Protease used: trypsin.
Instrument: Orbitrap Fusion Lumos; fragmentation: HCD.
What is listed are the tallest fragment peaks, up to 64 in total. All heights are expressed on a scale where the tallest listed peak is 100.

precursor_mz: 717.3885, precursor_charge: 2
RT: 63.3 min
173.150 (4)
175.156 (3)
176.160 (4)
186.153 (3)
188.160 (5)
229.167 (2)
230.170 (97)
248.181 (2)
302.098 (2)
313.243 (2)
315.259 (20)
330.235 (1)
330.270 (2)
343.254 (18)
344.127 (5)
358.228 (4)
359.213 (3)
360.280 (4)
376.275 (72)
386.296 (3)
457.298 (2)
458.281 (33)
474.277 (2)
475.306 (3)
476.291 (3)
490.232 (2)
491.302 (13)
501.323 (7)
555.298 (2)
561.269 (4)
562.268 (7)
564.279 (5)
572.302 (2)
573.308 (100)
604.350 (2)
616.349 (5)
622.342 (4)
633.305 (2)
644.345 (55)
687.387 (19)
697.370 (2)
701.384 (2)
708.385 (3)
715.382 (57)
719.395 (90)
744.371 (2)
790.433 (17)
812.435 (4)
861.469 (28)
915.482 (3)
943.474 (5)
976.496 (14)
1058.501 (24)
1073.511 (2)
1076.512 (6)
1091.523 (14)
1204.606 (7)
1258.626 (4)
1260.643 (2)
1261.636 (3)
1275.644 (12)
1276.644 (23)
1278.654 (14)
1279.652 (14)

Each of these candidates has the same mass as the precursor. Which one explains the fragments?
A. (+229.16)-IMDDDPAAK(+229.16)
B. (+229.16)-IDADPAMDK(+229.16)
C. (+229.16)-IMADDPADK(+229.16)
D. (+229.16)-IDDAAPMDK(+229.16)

Choice D, (+229.16)-IDDAAPMDK(+229.16). Matched b and y ions: 4 for A, 12 for B, 6 for C and 16 for D.

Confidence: confident, 99%
Marked peaks:
230.170  tag ion
302.098  int. DDA
315.259  a1
343.254  b1
344.127  int. PMD
376.275  y1
458.281  b2
474.277  y2-NH3
491.302  y2
555.298  b3-H2O
573.308  b3
616.349  a4
622.342  y3
644.345  b4
687.387  a5
697.370  b5-H2O
701.384  y4-H2O
708.385  parent-H2O++
715.382  b5
719.395  y4
790.433  y5
812.435  b6
861.469  y6
915.482  a7
943.474  b7
976.496  y7
1058.501  b8
1073.511  y8-H2O
1091.523  y8